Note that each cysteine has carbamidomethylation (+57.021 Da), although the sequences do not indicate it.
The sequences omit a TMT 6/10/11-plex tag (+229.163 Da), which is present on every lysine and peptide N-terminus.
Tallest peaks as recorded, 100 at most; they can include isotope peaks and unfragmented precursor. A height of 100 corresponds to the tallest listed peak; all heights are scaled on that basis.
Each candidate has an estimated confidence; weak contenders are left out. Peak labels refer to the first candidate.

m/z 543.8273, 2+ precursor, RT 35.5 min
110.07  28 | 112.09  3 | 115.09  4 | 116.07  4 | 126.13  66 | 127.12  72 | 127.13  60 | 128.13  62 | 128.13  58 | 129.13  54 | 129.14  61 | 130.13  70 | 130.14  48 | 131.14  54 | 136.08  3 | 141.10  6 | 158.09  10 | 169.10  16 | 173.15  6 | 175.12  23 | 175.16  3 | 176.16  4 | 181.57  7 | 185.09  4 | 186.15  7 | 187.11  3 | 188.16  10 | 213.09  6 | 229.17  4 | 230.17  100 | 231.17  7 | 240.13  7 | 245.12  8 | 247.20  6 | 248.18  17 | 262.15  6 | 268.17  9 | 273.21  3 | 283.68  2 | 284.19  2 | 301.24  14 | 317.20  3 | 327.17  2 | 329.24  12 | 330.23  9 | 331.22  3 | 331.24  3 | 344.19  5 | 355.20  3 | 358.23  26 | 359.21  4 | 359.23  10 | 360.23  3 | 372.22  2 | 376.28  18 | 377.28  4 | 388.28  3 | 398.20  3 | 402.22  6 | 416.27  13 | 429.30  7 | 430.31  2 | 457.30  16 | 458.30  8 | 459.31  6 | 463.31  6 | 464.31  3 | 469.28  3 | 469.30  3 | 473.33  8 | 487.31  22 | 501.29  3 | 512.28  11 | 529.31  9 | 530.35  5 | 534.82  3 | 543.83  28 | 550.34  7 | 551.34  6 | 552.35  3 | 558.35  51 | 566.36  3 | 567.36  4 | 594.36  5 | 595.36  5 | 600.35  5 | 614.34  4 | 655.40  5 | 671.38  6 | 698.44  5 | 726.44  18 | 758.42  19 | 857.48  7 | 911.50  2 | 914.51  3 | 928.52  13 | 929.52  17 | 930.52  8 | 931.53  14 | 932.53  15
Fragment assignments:
175.12  y1
262.15  y2
529.31  y5
600.35  y6
671.38  y7
758.42  y8
329.24  b1
416.27  b2
487.31  b3
558.35  b4
655.40  b5
726.44  b6
158.09  y1-NH3
245.12  y2-NH3
344.19  y3-NH3
512.28  y5-NH3
469.30  b3-H2O
301.24  a1
388.28  a2
459.31  a3
530.35  a4
698.44  a6
534.82  precursor-H2O^2+
543.83  precursor^2+
240.13  int(AAP)
268.17  int(PAV)
327.17  int(SAAP)
355.20  int(PAVS)
112.09  imm. R-NH3
230.17  intact tag
126.13  tag reporter
127.12  tag reporter
127.13  tag reporter
128.13  tag reporter
128.13  tag reporter
129.13  tag reporter
129.14  tag reporter
130.13  tag reporter
130.14  tag reporter
131.14  tag reporter
231.17  intact tag iso1
Ranking:
1. VSAAPAVSR [near certain]
Calculated monoisotopic mass: 1085.6396 Da
Mass error: +0.4 ppm
Explained intensity: 71%
Backbone bonds with an ion: 8 of 8
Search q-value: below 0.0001
Protein match: Protein TANC1 (Tanc1, Q0VGY8)
Location: 1567-1575
Taxon: Mus musculus
Precursor neutral mass: 1085.640 Da
Order taken from the database: none

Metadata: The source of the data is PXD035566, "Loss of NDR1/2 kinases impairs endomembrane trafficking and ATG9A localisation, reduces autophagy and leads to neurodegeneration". Species: Mus musculus. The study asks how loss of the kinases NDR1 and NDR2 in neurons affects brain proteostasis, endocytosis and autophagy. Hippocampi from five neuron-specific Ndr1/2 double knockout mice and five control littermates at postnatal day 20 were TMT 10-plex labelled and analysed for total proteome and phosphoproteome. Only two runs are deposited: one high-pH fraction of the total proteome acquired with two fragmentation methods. Sample details: strain: C57BL/6J background; material: hippocampus; time: postnatal day 20; extract: total proteome (phospho-enrichment flow-through), high-pH reversed-phase fraction; tmt mix: 5 control and 5 Ndr1/2 double knockout hippocampi; fraction: high-pH fraction 4. Peptides were produced with trypsin as the protease. Instrument: Orbitrap Eclipse, HCD.